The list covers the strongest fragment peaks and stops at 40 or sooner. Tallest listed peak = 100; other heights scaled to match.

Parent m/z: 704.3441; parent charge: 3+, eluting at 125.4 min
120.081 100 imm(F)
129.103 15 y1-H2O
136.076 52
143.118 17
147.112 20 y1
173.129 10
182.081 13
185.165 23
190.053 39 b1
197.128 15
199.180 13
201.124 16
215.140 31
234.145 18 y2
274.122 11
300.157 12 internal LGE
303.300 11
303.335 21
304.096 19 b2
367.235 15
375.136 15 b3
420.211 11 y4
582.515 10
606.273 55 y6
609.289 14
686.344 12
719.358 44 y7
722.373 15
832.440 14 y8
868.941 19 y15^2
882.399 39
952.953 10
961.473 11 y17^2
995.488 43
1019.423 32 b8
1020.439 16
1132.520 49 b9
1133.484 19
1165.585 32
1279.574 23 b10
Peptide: [+42.0106]-M[+15.9949]NAPDRFELFLLGEGESK
Confidence: 99%
PTMs: acetylation on the N-terminus and oxidation on M1
Formula: C93H143N23O31S
Mass error: +3.0 ppm
Bonds covered: 11 of 17
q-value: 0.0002
Order not shown by the fragments: P4-E8, G13-E14, G15-E16

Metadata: The peptides come from proteins digested with trypsin. Fragmentation was carried out by HCD.